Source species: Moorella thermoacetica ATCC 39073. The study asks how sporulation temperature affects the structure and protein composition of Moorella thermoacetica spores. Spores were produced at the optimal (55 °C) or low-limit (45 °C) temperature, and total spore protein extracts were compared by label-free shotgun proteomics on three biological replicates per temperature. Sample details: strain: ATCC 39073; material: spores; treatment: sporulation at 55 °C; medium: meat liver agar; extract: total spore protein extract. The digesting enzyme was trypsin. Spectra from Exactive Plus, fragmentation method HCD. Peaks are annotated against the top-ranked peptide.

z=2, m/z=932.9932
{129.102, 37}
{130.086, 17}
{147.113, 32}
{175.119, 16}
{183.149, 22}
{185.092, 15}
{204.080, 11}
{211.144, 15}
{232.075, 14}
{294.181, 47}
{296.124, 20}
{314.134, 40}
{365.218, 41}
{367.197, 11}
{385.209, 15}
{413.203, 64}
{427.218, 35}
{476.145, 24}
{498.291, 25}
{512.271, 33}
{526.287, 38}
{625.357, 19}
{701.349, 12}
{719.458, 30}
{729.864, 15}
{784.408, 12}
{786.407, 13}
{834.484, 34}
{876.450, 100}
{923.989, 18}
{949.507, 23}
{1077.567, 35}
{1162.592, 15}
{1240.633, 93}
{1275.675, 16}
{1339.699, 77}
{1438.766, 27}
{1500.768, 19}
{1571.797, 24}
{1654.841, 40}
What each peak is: y1-H2O+ (129.102), y1-NH3+ (130.086), y1+ (147.113), a2+ (183.149), int(PS) (185.092), b2+ (211.144), y2+ (294.181), int(PSE-H2O) (296.124), int(PSE) (314.134), y3+ (365.218), int(PSEV) (413.203), b4+ (427.218), a5+ (498.291), int(PSEVV) (512.271), b5+ (526.287), b6+ (625.357), b12++ (701.349), y6+ (719.458), y13++ (784.408), b14++ (786.407), y7+ (834.484), y15++ (876.450), precursor-H2O++ (923.989), y8+ (949.507), y9+ (1077.567), y10+ (1240.633), y11+ (1339.699), y12+ (1438.766), b13+ (1500.768), b14+ (1571.797), y14+ (1654.841)
Sequence: IPSEVVYQDDRVVAFK - high
Mods: none
Share of listed intensity explained: 89%
Order not fixed by the main ion series: R11-V12